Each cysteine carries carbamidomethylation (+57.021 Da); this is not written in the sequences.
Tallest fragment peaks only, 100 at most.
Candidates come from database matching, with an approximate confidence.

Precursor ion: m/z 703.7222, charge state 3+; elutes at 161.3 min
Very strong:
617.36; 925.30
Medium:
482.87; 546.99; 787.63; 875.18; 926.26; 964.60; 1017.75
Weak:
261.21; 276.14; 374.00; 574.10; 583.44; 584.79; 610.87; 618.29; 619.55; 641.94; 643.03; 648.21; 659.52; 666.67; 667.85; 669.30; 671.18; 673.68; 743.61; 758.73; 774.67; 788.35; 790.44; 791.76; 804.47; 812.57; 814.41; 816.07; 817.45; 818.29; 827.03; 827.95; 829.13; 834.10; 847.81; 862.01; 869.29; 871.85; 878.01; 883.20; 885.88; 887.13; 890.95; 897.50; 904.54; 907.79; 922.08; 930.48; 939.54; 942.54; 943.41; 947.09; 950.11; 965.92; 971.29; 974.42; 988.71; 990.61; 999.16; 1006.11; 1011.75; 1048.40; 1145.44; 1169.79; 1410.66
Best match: LFPVAYNLVKPFLSEDTR
Estimated probability: 0.90
Chemical formula: C100H153N23O27
Calculated monoisotopic mass: 2108.1306 Da
Precursor mass error: +6.7 ppm
Bond coverage: 5 of 17
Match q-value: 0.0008
From protein: SEC14-like protein 2 (SEC14L2, P58875)
Protein's organism: Bos taurus
Neutral mass: 2108.145 Da
Peak identities: b2 at 261.21, y8^2 at 482.87, y9^2 at 546.99, y16^3 at 617.36, y13^2 at 791.76, y14^2 at 827.03, y16^2 at 925.30, y8 at 964.60, b9 at 1017.75

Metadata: organism=Bos taurus. Conditions of this sample: material: brain cortex; health: healthy; treatment: aged (16-24 years). The peptides come from proteins digested with trypsin. Mass spectrometer: LTQ Orbitrap. Fragmentation method: CID. MS2 resolution: low (0.5 m/z tolerance).